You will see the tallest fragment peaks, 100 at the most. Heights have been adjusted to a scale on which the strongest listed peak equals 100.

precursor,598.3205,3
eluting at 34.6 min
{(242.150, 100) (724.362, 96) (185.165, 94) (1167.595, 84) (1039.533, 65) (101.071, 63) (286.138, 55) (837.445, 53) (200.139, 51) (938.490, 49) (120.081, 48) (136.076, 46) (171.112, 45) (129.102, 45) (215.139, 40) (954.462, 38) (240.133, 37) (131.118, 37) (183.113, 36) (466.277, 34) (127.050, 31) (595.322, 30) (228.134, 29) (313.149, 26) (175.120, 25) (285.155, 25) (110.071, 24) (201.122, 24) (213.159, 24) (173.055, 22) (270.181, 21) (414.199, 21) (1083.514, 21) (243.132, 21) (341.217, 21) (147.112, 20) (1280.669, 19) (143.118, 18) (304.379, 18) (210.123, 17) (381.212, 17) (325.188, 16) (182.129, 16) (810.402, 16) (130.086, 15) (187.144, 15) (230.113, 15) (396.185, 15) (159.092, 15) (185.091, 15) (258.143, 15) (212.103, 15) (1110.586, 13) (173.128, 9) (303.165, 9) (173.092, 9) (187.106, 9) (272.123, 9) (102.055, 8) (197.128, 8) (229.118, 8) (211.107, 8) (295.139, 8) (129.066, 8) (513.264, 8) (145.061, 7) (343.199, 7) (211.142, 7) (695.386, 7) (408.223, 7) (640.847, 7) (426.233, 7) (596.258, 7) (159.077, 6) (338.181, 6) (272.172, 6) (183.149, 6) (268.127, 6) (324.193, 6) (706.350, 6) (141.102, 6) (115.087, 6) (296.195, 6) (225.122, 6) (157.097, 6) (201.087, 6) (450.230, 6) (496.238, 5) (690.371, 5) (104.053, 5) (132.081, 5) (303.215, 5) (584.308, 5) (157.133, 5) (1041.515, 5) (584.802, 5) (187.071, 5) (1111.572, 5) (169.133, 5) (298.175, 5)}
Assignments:
y1+	147.112
y2+	303.215
y3+	466.277
y4+	595.322
y5+	724.362
y6+	837.445
y7+	938.490
y8+	1039.533
y9+	1110.586
y10+	1167.595
y10++	584.308
y11+	1280.669
y11++	640.847
y12++	690.371
b2+	173.055
b3+	286.138
b4+	414.199
b5+	513.264
y1-H2O+	129.102
y1-NH3+	130.086
y5-H2O+	706.350
b3-H2O+	268.127
b4-H2O+	396.185
b5-NH3+	496.238
a2+	145.061
a3+	258.143
internal-GAT-H2O	212.103
internal-GAT	230.113
internal-IGA	242.150
internal-VIG	270.181
internal-LQV	341.217
internal-IGAT	343.199
imm. Q	101.071
imm. E	102.055
imm. Y	136.076
Potential peptides:
1. GDLQVIGATTIEEYRK | 0.99
Formula: C78H129N21O27
Precursor error: +1.7 ppm
Matched intensity: 48%
From protein: Uncharacterized protein (PCOR1329_LOCUS63360, A0ABN9W273)
Location: 34-49
Measured neutral mass: 1791.940 Da
Residues the ladder does not order: G1-D2

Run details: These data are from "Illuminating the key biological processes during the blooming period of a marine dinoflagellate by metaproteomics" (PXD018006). The sample material stems from Prorocentrum donghaiense. Experimental condition: material: cells (field phytoplankton); setting: coastal sea, dinoflagellate bloom area; extract: tryptic peptides, high-pH reversed-phase fraction. Proteolysis: trypsin. Measured on Q Exactive HF (HCD).